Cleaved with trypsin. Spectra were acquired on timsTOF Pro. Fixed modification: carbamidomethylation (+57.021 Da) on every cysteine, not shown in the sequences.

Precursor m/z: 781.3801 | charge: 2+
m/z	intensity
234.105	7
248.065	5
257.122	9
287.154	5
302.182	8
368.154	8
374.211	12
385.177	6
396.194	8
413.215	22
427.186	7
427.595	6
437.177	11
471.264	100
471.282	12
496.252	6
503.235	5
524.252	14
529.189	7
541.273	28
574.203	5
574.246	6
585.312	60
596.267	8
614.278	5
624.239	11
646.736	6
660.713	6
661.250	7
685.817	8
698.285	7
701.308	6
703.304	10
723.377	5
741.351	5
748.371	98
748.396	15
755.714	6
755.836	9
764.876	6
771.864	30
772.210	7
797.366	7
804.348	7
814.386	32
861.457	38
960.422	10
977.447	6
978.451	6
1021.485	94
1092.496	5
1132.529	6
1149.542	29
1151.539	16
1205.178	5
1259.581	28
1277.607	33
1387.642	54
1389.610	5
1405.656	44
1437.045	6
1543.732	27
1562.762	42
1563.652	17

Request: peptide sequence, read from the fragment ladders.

With m/z 781.3801 and charge 2+, the precursor has a neutral mass of 1560.746 Da.

y ions: C-terminus first, starting mass water plus a proton (19.018):
y(n) 374.211: +355.193 = an unresolved gap
y(n) 471.264: +97.053 = P
y(n) 585.312: +114.048 = N
y(n) 748.371: +163.059 = Y
y(n) 861.457: +113.086 = L/I
y(n) 1021.485: +160.028 = C(+57.02)
y(n) 1149.542: +128.057 = Q
y(n) 1277.607: +128.065 = Q
y(n) 1405.656: +128.049 = Q
Final y -> MH+: 156.10 = tentatively R, or G + V, order unknown

b series from the N-terminal end, starting value H+ (1.007):
b(n) 413.215: +412.208 = an unresolved gap
b(n) 541.273: +128.058 = Q
b(n) 701.308: +160.035 = C(+57.02)
b(n) 814.386: +113.078 = L/I
b(n) 977.447: +163.061 = Y
b(n) 1259.581: +282.134 = an unresolved gap
b(n) 1387.642: +128.061 = Q
From the last b ion to the whole peptide (MH+ - H2O): 156.10 = R

Between the cleavages of b 1259.581 and y 374.211, by the precursor mass: 71.03 = A

Result: [156.10 Da]QQQCLYNPAQR, incomplete where a mass is shown. Any L could be I.

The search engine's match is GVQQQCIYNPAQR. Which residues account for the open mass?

GV weighs 156.090, for the gap of 156.10.
The whole peptide comes to 1560.747 Da, against 1560.746 measured.

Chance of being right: 0.99
Assignments: QQ internal (257.122); y3 (374.211); b4-NH3 (396.194); b4 (413.215); y4 (471.264); b5-NH3 (524.252); b5 (541.273); y5 (585.312); b6 (701.308); y6 (748.371); b7-NH3 (797.366); b7 (814.386); y7 (861.457); b8-NH3 (960.422); b8 (977.447); b8 iso1 (978.451); y8 (1021.485); y9-NH3 (1132.529); y9 (1149.542); b11 (1259.581); y10 (1277.607); b12 (1387.642); y11 (1405.656)